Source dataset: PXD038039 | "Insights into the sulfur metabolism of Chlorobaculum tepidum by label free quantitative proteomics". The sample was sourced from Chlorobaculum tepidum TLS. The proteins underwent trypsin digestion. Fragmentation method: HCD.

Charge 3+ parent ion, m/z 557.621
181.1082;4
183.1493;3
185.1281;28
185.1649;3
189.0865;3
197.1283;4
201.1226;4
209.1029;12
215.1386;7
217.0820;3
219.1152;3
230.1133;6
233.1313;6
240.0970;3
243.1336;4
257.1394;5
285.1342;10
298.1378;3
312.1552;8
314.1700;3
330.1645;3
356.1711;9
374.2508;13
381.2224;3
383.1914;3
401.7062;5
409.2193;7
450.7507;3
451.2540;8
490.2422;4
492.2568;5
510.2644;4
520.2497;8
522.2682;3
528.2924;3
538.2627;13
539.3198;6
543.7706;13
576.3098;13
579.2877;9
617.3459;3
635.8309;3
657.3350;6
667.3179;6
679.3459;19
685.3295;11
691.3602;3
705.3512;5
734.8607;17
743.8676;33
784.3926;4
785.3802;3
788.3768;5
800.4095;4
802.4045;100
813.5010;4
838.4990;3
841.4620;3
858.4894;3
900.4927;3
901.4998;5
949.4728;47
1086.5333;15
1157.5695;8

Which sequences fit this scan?
- ALESIAHFPESDAKR (confident, 99%)

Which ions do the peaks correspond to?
{"y3": 374.25, "y5": 576.31, "y6": 705.35, "y7": 802.40, "y7++": 401.71, "y8": 949.47, "y9": 1086.53, "y9++": 543.77, "y10": 1157.57, "y10++": 579.29, "y11++": 635.83, "y12++": 679.35, "y13++": 743.87, "y14++": 800.41, "b2": 185.13, "b3": 314.17, "y7-H2O": 784.39, "y7-NH3": 785.38, "y13-H2O++": 734.86, "b4-H2O": 383.19, "int. AH-CO": 181.11, "int. ES-CO": 189.09, "int. SI": 201.12, "int. AH": 209.10, "int. LE-CO": 215.14, "int. ES": 217.08, "int. LE": 243.13, "int. HF-CO": 257.14, "int. HF": 285.13, "int. LES-H2O": 312.16, "int. LES": 330.16, "int. AHF": 356.17, "int. SIAH": 409.22}